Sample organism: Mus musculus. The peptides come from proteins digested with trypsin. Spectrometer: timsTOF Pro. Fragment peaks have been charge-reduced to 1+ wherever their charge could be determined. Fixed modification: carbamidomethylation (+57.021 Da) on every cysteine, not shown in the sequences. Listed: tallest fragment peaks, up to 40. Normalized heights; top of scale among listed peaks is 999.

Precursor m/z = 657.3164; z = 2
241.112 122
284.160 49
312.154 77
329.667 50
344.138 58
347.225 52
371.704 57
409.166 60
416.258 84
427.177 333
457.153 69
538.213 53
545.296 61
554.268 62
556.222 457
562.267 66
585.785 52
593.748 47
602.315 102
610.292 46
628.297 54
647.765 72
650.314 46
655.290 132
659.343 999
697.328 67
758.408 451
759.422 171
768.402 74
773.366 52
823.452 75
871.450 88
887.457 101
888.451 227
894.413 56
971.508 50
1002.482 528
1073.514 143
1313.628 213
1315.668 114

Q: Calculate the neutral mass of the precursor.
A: Subtract 1.00728 from the m/z and multiply the result by 2: 1312.618 Da.

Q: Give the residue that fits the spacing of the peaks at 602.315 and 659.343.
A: Gap 57.028: glycine (G), residue mass 57.021.

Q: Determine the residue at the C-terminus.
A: R (arginine).

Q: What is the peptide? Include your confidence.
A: {"VN(deam)PDEVGGEALGR": "95%"}

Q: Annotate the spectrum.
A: 284.160 is a3, 312.154 is b3, 409.166 is b4-H2O, 416.258 is y4, 427.177 is b4, 457.153 is int(N(deam)PDE), 538.213 is b5-H2O, 545.296 is y5, 556.222 is b5, 602.315 is y6, 655.290 is b6, 659.343 is y7, 758.408 is y8, 887.457 is y9, 1002.482 is y10, 1313.628 is prec

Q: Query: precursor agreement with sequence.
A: The error is -5.8 ppm relative to the theoretical m/z of 657.3202.

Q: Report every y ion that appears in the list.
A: y4, y5, y6, y7, y8, y9 and y10.

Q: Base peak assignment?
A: mz=659.343; ion=y7; description=the last 7 residues (GGEALGR), charge 1+